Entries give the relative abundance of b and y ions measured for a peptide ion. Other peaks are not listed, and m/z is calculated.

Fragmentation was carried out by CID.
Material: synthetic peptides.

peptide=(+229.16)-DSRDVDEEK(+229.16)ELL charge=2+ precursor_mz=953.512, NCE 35
345.197 <30> b1
588.330 <20> b3
659.851 <60> y9^2
703.357 <60> b4
731.486 <60> y4
766.901 <50> b9^2
781.417 <1000> y11^2
802.426 <10> b5
831.423 <190> b10^2
860.529 <60> y5
887.965 <120> b11^2
917.453 <240> b6
989.572 <270> y6
1046.495 <30> b7
1104.599 <20> y7
1175.538 <30> b8
1203.667 <60> y8
1318.694 <30> y9
1561.827 <20> y11

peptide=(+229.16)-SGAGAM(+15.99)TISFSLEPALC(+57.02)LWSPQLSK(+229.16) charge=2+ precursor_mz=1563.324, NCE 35
502.282 <56> b4
573.319 <56> b5
576.392 <111> y3
801.503 <889> y5
888.535 <500> y6
934.487 <167> b8
936.019 <278> y14^2
1021.519 <111> b9
1074.615 <278> y7
1153.127 <111> y18^2
1168.587 <111> b10
1187.699 <111> y8
1255.619 <56> b11
1277.168 <111> y20^2
1341.198 <56> y22^2
1347.729 <333> y9
1368.703 <278> b12
1376.716 <167> y23^2
1460.813 <278> y10
1497.746 <944> b13
1628.903 <1000> y12
1757.946 <278> y13
1778.920 <167> b16
1958.062 <167> y15

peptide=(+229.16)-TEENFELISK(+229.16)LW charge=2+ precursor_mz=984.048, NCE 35
331.218 <10> b1
460.260 <110> b2
559.345 <40> y7^2
589.303 <120> b3
632.879 <20> y8^2
675.439 <100> y3
689.900 <10> y9^2
703.346 <160> b4
762.471 <340> y4
825.461 <690> b10^2
850.414 <170> b5
875.555 <170> y5
882.003 <1000> b11^2
988.639 <20> y6
1092.541 <280> b7
1117.682 <60> y7
1205.625 <240> b8
1264.750 <70> y8
1292.657 <30> b9
1378.793 <120> y9
1507.836 <70> y10
1636.878 <20> y11

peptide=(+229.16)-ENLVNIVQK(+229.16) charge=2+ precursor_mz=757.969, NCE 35
359.213 <170> b1
376.276 <1000> y1
415.768 <60> y5^2
465.303 <30> y6^2
473.256 <230> b2
504.334 <70> y2
521.845 <70> y7^2
578.866 <140> y8^2
586.340 <130> b3
603.403 <470> y3
685.408 <370> b4
716.487 <360> y4
799.451 <310> b5
830.530 <200> y5
912.535 <290> b6
929.598 <80> y6
1011.604 <60> b7
1042.682 <140> y7
1139.662 <410> b8
1156.725 <140> y8

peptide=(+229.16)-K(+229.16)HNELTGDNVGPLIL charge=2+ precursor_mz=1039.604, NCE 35
455.323 <20> y4
512.344 <20> y5
587.428 <50> b1
611.413 <10> y6
619.867 <10> b7^2
724.487 <30> b2
725.456 <80> y7
734.401 <210> b9^2
783.936 <510> b10^2
812.446 <410> b11^2
838.530 <30> b3
860.973 <80> b12^2
917.515 <1000> b13^2
967.573 <60> b4
974.057 <680> b14^2
998.552 <20> y10
1080.657 <60> b5
1181.704 <30> b6
1238.726 <20> b7
1353.753 <280> b8
1354.721 <120> y13
1467.796 <60> b9
1491.780 <20> y14
1566.864 <120> b10
1623.885 <60> b11

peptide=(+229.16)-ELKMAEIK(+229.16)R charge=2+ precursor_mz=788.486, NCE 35
359.213 <20> b1
387.755 <30> y4^2
401.738 <20> b5^2
472.297 <60> b2
488.794 <40> y6^2
552.842 <60> y7^2
600.392 <1000> b3
609.384 <30> y8^2
701.431 <80> b8^2
731.432 <10> b4
774.503 <20> y4
976.581 <760> y6
1104.676 <240> y7
1217.760 <20> y8
1401.854 <60> b8

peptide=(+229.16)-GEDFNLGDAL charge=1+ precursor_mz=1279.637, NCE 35
416.234 <20> b2
531.261 <210> b3
678.330 <50> b4
792.373 <190> b5
905.457 <180> b6
962.478 <90> b7
1077.505 <1000> b8
1148.542 <290> b9

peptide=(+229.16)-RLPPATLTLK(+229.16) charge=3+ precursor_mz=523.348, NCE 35
188.642 <10> y1^2
193.639 <20> b1^2
250.181 <10> b2^2
295.707 <10> y3^2
298.708 <20> b3^2
347.234 <90> b4^2
376.276 <700> y1
382.753 <140> b5^2
386.271 <90> b1
402.773 <20> y5^2
433.276 <320> b6^2
486.818 <20> y7^2
489.360 <1000> y2
499.355 <80> b2
535.345 <130> y8^2
540.342 <320> b8^2
590.407 <770> y3
596.408 <100> b3
703.492 <180> y4
764.498 <80> b5
804.539 <90> y5
865.546 <130> b6
875.576 <30> y6
972.629 <20> y7
978.630 <50> b7
1069.682 <10> y8
1079.677 <20> b8

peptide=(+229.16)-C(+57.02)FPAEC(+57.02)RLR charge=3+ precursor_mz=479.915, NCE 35
175.119 <100> y1
222.656 <10> y3^2
288.203 <90> y2
302.671 <1000> y4^2
367.192 <20> y5^2
390.201 <160> b1
402.711 <20> y6^2
444.304 <40> y3
451.237 <90> y7^2
524.771 <80> y8^2
537.269 <440> b2
575.770 <340> b7^2
604.335 <70> y4
632.312 <200> b8^2
634.322 <20> b3
705.359 <110> b4
733.377 <10> y5
804.414 <10> y6
834.402 <300> b5

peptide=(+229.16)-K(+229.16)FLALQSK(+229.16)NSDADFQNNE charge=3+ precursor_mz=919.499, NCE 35
376.146 <24> y3
424.294 <84> b3^2
459.812 <84> b4^2
504.205 <24> y4
516.354 <72> b5^2
580.384 <169> b6^2
587.428 <60> b1
623.900 <157> b7^2
651.273 <48> y5
734.497 <36> b2
766.300 <24> y6
799.368 <36> y12^2
802.529 <181> b8^2
837.337 <169> y7
847.581 <72> b3
859.550 <193> b9^2
863.398 <36> y13^2
903.066 <145> b10^2
952.364 <60> y8
960.580 <771> b11^2
996.098 <265> b12^2
1012.000 <12> y16^2
1031.702 <48> b5
1039.396 <24> y9
1053.612 <1000> b13^2
1127.146 <518> b14^2
1153.439 <24> y10
1159.760 <48> b6
1191.175 <699> b15^2
1246.792 <36> b7
1248.197 <169> b16^2
1305.218 <24> b17^2
1597.729 <24> y12

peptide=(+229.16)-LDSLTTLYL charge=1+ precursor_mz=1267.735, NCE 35
458.281 <170> b2
545.313 <100> b3
658.397 <190> b4
759.445 <210> b5
860.493 <410> b6
973.577 <920> b7
1136.640 <1000> b8

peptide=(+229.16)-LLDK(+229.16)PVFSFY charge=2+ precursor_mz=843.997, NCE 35
343.254 <50> b1
416.182 <20> y3
456.338 <60> b2
513.342 <10> b5^2
558.818 <10> y7^2
563.250 <140> y4
571.365 <500> b3
616.332 <30> y8^2
636.410 <220> b7^2
662.318 <50> y5
679.926 <210> b8^2
753.460 <1000> b9^2
759.371 <50> y6
928.623 <60> b4
1116.629 <430> y7
1124.744 <20> b6
1231.656 <50> y8
1271.813 <10> b7
1344.740 <40> y9

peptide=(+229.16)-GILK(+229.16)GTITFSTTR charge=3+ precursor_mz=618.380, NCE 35
175.119 <81> y1
276.167 <54> y2
287.192 <162> b1
356.685 <27> y6^2
377.214 <81> y3
400.276 <270> b2
435.812 <378> b4^2
463.751 <27> y8^2
464.246 <216> y4
492.261 <27> y9^2
513.360 <216> b3
514.847 <811> b6^2
571.389 <1000> b7^2
611.315 <54> y5
621.913 <135> b8^2
670.890 <270> y10^2
695.447 <567> b9^2
712.362 <459> y6
727.432 <648> y11^2
738.963 <784> b10^2
783.974 <270> y12^2
789.487 <378> b11^2
825.446 <243> y7
840.011 <595> b12^2
870.618 <27> b4
926.494 <54> y8
927.639 <54> b5
983.516 <162> y9